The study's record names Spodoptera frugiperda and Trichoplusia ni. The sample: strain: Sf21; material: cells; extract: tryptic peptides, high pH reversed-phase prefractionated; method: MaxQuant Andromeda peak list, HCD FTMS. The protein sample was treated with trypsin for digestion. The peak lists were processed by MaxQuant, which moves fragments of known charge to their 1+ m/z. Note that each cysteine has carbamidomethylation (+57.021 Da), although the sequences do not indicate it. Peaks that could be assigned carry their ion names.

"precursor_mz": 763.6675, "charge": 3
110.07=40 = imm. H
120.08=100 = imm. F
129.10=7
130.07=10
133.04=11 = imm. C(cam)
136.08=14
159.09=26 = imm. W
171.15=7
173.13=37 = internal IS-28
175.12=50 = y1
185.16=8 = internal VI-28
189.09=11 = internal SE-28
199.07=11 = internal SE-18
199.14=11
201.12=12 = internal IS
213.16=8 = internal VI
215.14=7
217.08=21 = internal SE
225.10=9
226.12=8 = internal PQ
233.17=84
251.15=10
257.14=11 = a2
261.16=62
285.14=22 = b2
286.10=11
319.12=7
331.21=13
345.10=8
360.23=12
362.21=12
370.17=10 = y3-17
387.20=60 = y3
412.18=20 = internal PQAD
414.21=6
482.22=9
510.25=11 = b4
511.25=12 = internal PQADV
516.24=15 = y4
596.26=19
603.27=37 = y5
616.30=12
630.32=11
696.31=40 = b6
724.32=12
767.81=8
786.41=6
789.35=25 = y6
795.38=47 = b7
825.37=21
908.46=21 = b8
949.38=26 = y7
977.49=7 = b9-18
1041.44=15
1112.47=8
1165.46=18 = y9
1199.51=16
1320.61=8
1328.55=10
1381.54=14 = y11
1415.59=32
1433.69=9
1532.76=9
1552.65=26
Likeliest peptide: HFPQADVISESECWSEPDR
Estimated confidence: 99%
Lower-ranked matches: none found
PTMs: only the fixed ones | Elemental formula: C98H141N27O35S | Calculated mass: 2287.9804 Da | Mass error: +0.1 ppm | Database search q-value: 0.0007 | Neutral mass: 2287.981 Da | Order not shown by the fragments: H1-F2, P3-Q4, A5-D6, S9-E10, S11-E12, P17-D18